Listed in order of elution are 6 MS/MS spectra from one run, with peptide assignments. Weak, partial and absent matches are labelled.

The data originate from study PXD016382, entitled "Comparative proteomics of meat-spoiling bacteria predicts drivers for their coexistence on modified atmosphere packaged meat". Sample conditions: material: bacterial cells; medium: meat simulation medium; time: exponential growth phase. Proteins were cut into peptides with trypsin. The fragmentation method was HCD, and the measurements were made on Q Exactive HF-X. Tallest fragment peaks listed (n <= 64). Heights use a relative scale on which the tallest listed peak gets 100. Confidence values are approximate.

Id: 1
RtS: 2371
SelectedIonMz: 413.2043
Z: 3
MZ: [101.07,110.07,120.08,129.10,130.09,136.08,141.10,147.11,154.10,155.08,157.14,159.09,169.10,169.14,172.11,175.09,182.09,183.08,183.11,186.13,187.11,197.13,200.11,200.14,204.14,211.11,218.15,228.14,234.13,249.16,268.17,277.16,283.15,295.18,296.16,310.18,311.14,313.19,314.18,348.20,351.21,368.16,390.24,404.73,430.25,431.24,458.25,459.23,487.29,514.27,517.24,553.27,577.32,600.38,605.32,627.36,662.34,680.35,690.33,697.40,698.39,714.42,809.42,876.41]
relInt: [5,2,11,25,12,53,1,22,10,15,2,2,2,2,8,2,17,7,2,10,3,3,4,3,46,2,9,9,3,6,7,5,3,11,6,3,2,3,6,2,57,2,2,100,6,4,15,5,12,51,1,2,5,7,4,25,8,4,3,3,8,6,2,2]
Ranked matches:
* VNFWHNEYK as its M+1 isotope (prob. 80%)
Peak assignments:
110.07 → immonium H
120.08 → immonium F
129.10 → y1-H2O
130.09 → y1-NH3
136.08 → immonium Y
147.11 → y1
159.09 → immonium W
186.13 → a2
211.11 → y3-H2O²⁺
310.18 → y2
553.27 → y4
690.33 → y5
876.41 → y6

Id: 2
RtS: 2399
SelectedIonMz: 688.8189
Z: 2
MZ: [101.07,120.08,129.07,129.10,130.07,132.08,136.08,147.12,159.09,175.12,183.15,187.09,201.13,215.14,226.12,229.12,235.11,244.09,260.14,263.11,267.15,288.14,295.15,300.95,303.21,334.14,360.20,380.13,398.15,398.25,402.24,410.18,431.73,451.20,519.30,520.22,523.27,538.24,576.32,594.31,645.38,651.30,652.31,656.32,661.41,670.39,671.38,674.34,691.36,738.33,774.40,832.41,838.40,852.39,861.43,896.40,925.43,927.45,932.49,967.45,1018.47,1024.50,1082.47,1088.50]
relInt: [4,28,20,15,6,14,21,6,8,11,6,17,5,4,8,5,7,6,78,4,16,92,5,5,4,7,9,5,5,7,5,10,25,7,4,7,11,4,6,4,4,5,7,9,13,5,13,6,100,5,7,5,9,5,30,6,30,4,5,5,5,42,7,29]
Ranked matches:
* TWYSM(+15.99)PAYANR as its M+1 isotope (prob. 99%)
Peak assignments:
136.08 → immonium Y
159.09 → immonium W
175.12 → y1
235.11 → internal-AY
260.14 → a2
288.14 → b2
360.20 → y3
451.20 → b3
520.22 → b4-H2O
523.27 → y4
538.24 → b4
594.31 → y5
656.32 → precursor-CH4SO²⁺
674.34 → y6-NH3
691.36 → y6
774.40 → y7-CH4SO
838.40 → y7
861.43 → y8-CH4SO
925.43 → y8
1024.50 → y9-CH4SO
1088.50 → y9

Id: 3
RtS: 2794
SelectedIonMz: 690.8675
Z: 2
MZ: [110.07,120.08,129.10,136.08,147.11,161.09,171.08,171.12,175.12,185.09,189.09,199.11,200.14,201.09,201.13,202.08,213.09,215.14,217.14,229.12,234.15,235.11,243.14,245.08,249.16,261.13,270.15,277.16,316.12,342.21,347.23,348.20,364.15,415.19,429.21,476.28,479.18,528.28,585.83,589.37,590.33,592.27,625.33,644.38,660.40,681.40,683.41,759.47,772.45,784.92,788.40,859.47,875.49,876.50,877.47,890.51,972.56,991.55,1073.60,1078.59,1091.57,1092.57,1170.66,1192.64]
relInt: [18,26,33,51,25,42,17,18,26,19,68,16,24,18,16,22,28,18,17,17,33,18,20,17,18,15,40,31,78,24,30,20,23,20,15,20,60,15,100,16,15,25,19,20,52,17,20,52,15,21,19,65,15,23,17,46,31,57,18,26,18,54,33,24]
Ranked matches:
* TSVTDGLQDLTTK as its M+2 isotope (prob. 45%)
Peak assignments:
129.10 → y1-H2O
147.11 → y1
161.09 → a2
171.08 → b2-H2O
189.09 → b2
270.15 → b3-H2O
875.49 → y8
876.50 → y8 M+1
1091.57 → y10
1092.57 → y10 M+1

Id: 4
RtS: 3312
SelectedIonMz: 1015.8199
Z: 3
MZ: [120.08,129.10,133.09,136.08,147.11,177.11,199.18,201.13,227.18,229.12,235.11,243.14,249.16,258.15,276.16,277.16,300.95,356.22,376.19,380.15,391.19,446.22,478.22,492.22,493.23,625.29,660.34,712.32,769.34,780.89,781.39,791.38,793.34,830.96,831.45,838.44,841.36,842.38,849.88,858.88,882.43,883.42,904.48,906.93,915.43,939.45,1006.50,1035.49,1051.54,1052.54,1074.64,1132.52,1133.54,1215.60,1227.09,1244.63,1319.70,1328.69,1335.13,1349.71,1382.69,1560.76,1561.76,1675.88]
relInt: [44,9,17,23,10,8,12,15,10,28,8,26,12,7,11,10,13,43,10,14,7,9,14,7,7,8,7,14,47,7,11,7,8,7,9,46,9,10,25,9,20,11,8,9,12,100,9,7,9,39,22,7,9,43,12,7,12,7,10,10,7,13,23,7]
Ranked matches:
* IDFSESTSQHPEQETIYIGLGSFSDEK as its M+1 isotope (prob. 99%)
Peak assignments:
120.08 → immonium F
129.10 → y1-H2O
136.08 → immonium Y
147.11 → y1
201.13 → a2
229.12 → b2
235.11 → internal-FS
249.16 → internal-IY-CO
258.15 → y2-H2O
276.16 → y2
277.16 → internal-IY
376.19 → b3
391.19 → y3
478.22 → y4
492.22 → internal-QHPE
625.29 → y5
712.32 → y6
769.34 → y7
849.88 → b15-H2O²⁺
858.88 → b15²⁺
882.43 → y8
939.45 → y9
1052.54 → y10
1215.60 → y11
1227.09 → y22²⁺
1328.69 → y12
1335.13 → y24²⁺

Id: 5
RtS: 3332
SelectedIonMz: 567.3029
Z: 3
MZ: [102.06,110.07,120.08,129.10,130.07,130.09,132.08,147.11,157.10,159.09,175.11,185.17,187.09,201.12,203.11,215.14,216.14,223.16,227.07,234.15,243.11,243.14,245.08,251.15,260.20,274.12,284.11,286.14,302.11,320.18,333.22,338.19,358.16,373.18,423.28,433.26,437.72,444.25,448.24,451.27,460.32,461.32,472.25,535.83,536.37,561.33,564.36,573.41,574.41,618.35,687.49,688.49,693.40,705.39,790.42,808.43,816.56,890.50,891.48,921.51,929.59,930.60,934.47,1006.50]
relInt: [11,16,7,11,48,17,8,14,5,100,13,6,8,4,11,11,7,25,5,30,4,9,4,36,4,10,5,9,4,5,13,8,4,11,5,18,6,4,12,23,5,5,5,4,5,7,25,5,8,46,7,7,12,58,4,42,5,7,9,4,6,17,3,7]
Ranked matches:
* HISILEDWSGLDVSK as its M+1 isotope (prob. 99%)
Peak assignments:
102.06 → immonium E
110.07 → immonium H
129.10 → y1-H2O
130.09 → y1-NH3
147.11 → y1
159.09 → immonium W
201.12 → internal-IS
215.14 → internal-LE-CO
216.14 → y2-H2O
223.16 → a2
227.07 → internal-ED-H2O
234.15 → y2
243.14 → internal-LE
245.08 → internal-ED
251.15 → b2
274.12 → internal-WS
286.14 → internal-GLD
320.18 → b3-H2O
333.22 → y3
338.19 → b3
358.16 → internal-LED
373.18 → internal-SGLD
423.28 → a4
433.26 → b4-H2O
437.72 → y8-NH3²⁺
448.24 → y4
451.27 → b4
536.37 → a5
561.33 → y5
564.36 → b5
618.35 → y6
693.40 → b6
705.39 → y7
790.42 → b7-H2O
808.43 → b7
891.48 → y8
1006.50 → y9

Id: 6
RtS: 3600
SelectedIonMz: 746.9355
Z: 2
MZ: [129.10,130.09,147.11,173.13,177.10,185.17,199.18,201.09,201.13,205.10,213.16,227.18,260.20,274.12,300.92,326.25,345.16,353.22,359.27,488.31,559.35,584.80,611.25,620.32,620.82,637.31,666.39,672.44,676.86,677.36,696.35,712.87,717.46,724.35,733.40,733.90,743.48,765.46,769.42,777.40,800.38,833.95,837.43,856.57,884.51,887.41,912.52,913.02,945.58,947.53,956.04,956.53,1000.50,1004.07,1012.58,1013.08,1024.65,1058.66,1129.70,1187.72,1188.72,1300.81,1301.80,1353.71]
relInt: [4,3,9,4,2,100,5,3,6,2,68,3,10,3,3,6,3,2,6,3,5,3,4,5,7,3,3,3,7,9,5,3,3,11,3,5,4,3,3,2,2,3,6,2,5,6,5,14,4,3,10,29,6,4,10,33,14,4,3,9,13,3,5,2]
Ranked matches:
* GFSAALDLTGVVLTK as its M+1 isotope (prob. 90%)
Peak assignments:
129.10 → y1-H2O
130.09 → y1-NH3
147.11 → y1
177.10 → a2
205.10 → b2
274.12 → b3-H2O
345.16 → b4-H2O
717.46 → y7
945.58 → y9
1058.66 → y10
1129.70 → y11